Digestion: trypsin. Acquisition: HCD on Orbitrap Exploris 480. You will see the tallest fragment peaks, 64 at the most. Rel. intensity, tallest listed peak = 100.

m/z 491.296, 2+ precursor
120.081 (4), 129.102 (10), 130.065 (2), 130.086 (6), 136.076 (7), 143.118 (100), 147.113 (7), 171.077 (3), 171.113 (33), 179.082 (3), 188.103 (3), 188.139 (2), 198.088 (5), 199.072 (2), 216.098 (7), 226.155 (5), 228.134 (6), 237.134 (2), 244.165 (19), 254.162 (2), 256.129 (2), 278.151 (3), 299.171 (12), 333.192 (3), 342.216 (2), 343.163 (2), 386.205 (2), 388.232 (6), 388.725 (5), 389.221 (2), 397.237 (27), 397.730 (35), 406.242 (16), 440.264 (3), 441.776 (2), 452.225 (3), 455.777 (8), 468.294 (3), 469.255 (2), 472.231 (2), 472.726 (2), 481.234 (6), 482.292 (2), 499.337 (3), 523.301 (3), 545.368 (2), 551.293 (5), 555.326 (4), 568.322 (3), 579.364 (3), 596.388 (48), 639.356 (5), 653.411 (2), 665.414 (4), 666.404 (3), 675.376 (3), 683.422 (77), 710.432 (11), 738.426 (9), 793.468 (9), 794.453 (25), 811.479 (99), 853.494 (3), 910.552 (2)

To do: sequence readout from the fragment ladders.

The precursor m/z of 491.296 at charge 2+ translates to a neutral mass of 980.577 Da.

In the y series, reading runs from the C-terminus and begins at water plus a proton (19.018):
y1 147.113: +128.095 = K
y2 244.165: +97.052 = P
y4 499.337: +255.172 = a mass that would fit R + V
y5 596.388: +97.051 = P
y6 683.422: +87.034 = S
y7 811.479: +128.057 = Q
y8 910.552: +99.073 = V
Remainder from the last y ion to MH+: 71.03 = A

b ions, from the N-terminus, starting at a proton (1.007):
b2 171.113: +170.106 = a mass that would fit A + V, or G + L/I
b3 299.171: +128.058 = Q
b4 386.205: +87.034 = S
b6 639.356: +253.151 = a mass that would fit P + R
b7 738.426: +99.070 = V
Remainder from the last b ion to MH+ minus water: 225.15 = a mass that would fit K + P

Between the cleavages of b 639.356 and y 499.337, by the precursor mass: 156.10 = R

Result: AVQSPRVPK, 980.577 Da (calculated).

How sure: 99%
Peak identities: a_2 = 143.12 | y_7 = 811.48 | y_6 = 683.42 | y_5 = 596.39 | y_7-NH3++ = 397.73 | b_2 = 171.11 | y_7-H2O++ = 397.24 | y_7-NH3 = 794.45 | y_2 = 244.17 | y_7++ = 406.24 | b_3 = 299.17 | a_7 = 710.43 | y_1-H2O = 129.10 | b_7 = 738.43 | y_7-H2O = 793.47 | y_8++ = 455.78 | internal QS = 216.10 | y_1 = 147.11 | y_1-NH3 = 130.09 | internal VQ = 228.13 | internal QS-H2O = 198.09 | b_6 = 639.36 | y_2-H2O = 226.16 | y_6-H2O = 665.41 | y_4 = 499.34 | internal QS-CO = 188.10 | y_5-NH3 = 579.36 | internal SPRV = 440.26 | internal QSPR = 469.26 | y_6++ = 342.22 | b_4 = 386.21 | precursor-H2O++ = 482.29 | y_8 = 910.55 | internal PR = 254.16